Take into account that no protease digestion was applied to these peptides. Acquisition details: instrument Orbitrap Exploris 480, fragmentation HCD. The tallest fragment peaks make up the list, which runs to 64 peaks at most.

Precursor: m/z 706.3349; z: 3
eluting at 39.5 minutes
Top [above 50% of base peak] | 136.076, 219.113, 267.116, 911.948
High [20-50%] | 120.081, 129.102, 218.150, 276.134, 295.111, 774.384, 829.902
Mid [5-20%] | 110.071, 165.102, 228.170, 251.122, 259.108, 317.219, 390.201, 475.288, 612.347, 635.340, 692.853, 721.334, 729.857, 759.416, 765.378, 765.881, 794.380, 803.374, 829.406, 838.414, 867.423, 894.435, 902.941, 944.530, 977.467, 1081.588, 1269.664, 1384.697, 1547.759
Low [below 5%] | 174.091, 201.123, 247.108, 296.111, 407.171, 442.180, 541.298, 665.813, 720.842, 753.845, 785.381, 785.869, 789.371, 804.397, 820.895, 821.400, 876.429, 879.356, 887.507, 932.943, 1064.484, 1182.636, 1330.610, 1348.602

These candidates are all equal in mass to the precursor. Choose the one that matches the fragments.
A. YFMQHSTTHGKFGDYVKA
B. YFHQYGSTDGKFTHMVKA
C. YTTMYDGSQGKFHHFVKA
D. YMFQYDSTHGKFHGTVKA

It's D: YMFQYDSTHGKFHGTVKA. Compare the matched b and y ions: 7 for A, 3 for B, 4 for C and 21 for D.

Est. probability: 99%
Peaks accounted for: a2 = 267.116 | y16 2+ = 911.948 | immonium Y = 136.076 | y14 2+ = 774.384 | immonium F = 120.081 | b2 = 295.111 | int. FQ = 276.134 | y2 = 218.150 | y15-NH3 2+ = 829.902 | y15 2+ = 838.414 | y9 = 944.530 | y17 2+ = 977.467 | y13 2+ = 692.853 | y10 = 1081.588 | y5 = 475.288 | immonium H = 110.071 | y7 = 759.416 | y6 = 612.347 | y16-H2O 2+ = 902.941 | y15-H2O 2+ = 829.406 | y12 2+ = 635.340 | y14 = 1547.759 | y12 = 1269.664 | y13 = 1384.697 | int. VK = 228.170 | y14-H2O 2+ iso1 = 765.881 | y3 = 317.219 | y14-H2O 2+ = 765.378 | y11 = 1182.636 | y2-NH3 = 201.123 | y8 = 887.507 | y10 2+ = 541.298 | b3 = 442.180